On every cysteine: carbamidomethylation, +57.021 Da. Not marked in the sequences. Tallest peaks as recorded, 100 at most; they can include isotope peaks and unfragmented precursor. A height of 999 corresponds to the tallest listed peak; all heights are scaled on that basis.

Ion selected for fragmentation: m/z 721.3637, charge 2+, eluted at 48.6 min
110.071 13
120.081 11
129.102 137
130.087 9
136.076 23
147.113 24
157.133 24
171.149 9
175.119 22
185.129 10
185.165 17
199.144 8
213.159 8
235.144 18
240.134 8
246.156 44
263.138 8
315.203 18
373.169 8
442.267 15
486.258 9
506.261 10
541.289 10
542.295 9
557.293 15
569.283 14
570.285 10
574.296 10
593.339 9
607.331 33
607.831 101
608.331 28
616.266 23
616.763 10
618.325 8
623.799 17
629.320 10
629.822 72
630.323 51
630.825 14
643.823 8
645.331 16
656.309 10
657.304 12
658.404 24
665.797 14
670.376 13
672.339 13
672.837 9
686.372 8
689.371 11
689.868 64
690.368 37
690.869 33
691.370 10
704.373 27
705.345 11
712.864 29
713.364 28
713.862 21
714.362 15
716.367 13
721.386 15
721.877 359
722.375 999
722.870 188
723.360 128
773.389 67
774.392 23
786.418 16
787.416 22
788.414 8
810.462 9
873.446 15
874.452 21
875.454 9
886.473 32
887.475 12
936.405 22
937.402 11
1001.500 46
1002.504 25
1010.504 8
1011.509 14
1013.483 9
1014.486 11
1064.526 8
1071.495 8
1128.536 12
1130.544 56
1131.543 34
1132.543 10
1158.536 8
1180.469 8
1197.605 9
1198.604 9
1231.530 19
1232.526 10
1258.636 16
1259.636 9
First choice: VGGAFHSPLM(+15.99)NPAK, near certain
Mods: oxidation on M10
Molecular formula: C64H100N18O18S
Theoretical neutral mass: 1440.7184 Da
Error: -3.8 ppm
Share of listed intensity explained: 12%
Backbone bonds with an ion: 7 of 13
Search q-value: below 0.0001
Order taken from the database: V1-F5, L9-M10, P12-A13
Ion assignments: 110.071 [imm(H)]; 120.081 [imm(F)]; 129.102 [a2]; 130.087 [y1-NH3]; 147.113 [y1]; 315.203 [y3]; 541.289 [a6]; 569.283 [b6]; 570.285 [b6 iso1]; 656.309 [b7]; 672.339 [y6-NH3]; 689.371 [y6]; 712.864 [prec-NH3²⁺]; 713.364 [prec-NH3²⁺ iso1]; 713.862 [prec-NH3²⁺ iso2]; 714.362 [prec-NH3²⁺ iso3]; 786.418 [y7]; 873.446 [y8]; 1010.504 [y9]; 1013.483 [b10]; 1014.486 [b10 iso1]

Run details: Proteins were cut into peptides with trypsin. Measured on Orbitrap Exploris 480 (HCD).